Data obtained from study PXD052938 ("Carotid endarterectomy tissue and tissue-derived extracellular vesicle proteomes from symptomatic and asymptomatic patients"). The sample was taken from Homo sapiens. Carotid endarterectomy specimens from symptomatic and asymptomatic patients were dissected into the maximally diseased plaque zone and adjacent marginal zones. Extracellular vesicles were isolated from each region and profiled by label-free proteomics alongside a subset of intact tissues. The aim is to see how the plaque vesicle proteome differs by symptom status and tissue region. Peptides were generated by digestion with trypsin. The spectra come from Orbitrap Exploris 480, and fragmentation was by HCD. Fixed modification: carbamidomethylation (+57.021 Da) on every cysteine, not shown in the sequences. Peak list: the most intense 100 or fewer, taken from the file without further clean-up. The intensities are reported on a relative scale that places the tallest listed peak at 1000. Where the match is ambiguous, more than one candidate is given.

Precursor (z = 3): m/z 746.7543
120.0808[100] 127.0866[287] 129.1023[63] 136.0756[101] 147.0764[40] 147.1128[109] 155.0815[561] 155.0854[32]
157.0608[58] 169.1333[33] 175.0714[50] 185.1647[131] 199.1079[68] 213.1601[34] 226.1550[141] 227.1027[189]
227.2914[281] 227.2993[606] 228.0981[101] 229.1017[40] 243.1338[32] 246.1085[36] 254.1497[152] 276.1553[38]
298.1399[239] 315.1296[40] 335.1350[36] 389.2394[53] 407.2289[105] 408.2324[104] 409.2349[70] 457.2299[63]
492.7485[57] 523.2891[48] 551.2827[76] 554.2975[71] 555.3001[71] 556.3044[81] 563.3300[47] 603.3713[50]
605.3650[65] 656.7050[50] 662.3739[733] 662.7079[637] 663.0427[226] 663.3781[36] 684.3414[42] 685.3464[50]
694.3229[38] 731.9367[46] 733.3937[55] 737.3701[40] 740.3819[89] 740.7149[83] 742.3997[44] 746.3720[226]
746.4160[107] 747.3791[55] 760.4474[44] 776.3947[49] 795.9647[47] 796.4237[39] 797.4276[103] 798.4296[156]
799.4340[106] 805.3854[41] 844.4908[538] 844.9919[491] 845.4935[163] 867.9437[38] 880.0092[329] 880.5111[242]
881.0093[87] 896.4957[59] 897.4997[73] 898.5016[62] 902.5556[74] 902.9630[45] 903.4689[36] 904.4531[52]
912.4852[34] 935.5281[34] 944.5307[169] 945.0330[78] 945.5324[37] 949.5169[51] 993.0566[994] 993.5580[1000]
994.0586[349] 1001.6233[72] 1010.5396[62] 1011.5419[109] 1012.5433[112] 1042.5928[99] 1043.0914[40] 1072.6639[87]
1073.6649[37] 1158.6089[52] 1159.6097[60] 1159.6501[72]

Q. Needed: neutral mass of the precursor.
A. 2237.241 Da; that is (m/z − 1.00728) times 3.

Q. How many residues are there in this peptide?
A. A total of 23 residues.

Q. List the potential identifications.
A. GPVPEAPAGGPVHAVTVVTLLEK
Estimated probability: 0.99
Runners-up: n/a

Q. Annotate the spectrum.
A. y1 = 147.11 | y2 = 276.16 | y3 = 389.24 | y5 = 603.37 | y8 = 902.56 | y9 = 1001.62 | y10 = 1072.66 | y11^2+ = 605.37 | y14^2+ = 731.94 | y15^2+ = 760.45 | y16^2+ = 795.96 | y17^2+ = 844.49 | y18^2+ = 880.01 | y19^2+ = 944.53 | y20^2+ = 993.06 | y20^3+ = 662.37 | y21^2+ = 1042.59 | b2 = 155.08 | b3 = 254.15 | b6 = 551.28 | b9 = 776.39 | y1-H2O = 129.10 | y19-H2O^2+ = 935.53 | a2 = 127.09 | a3 = 226.16 | a6 = 523.29 | internal PE-CO = 199.11 | internal PE = 227.10 | internal LE = 243.13 | internal PEA = 298.14 | y20^3+ isotope = 662.71 | y20^3+ 2nd isotope = 663.04 | y20^3+ 3rd isotope = 663.38 | y17^2+ isotope = 844.99 | y17^2+ 2nd isotope = 845.49 | y18^2+ isotope = 880.51 | y18^2+ 2nd isotope = 881.01 | y19^2+ isotope = 945.03 | y19^2+ 2nd isotope = 945.53 | y20^2+ isotope = 993.56 | y20^2+ 2nd isotope = 994.06 | y21^2+ isotope = 1043.09 | y10 isotope = 1073.66